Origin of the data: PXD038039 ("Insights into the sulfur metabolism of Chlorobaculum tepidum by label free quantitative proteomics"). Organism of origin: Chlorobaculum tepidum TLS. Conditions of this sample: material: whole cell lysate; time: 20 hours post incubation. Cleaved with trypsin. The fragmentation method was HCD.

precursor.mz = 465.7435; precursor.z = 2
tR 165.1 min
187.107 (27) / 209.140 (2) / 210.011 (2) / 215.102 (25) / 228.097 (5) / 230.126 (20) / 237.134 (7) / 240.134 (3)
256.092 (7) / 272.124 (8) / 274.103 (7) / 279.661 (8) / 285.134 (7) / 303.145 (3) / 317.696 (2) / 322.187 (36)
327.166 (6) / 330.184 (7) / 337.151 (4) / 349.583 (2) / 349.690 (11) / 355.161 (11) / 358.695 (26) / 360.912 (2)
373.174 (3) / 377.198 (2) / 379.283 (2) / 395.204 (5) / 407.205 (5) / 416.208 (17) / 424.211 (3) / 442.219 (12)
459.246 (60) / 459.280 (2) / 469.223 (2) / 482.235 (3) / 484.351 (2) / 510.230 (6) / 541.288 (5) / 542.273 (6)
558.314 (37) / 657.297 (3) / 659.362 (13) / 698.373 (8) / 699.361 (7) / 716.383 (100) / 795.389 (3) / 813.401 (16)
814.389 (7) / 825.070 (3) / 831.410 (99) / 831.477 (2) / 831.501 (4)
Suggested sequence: VDGTVHFR
ID confidence: 0.99
Monoisotopic mass: 929.4719 Da
Bond coverage: 6 of 7
Taxon: Chlorobaculum tepidum
Specificity: one end was not made by the enzyme
Fragment annotation: 187.11 a2, 209.14 internal-VH-28, 215.10 b2, 237.13 internal-VH, 256.09 internal-DGT-18, 272.12 b3, 274.10 internal-DGT, 279.66 y4(2+), 285.13 internal-HF, 322.19 y2, 330.18 y5(2+), 349.69 y6-18(2+), 355.16 b4-18, 358.70 y6(2+), 373.17 b4, 395.20 internal-GTVH, 407.21 y7-18(2+), 416.21 y7(2+), 442.22 y3-17, 459.25 y3, 541.29 y4-17, 558.31 y4, 659.36 y5, 698.37 y6-18, 699.36 y6-17, 716.38 y6, 813.40 y7-18, 814.39 y7-17, 831.41 y7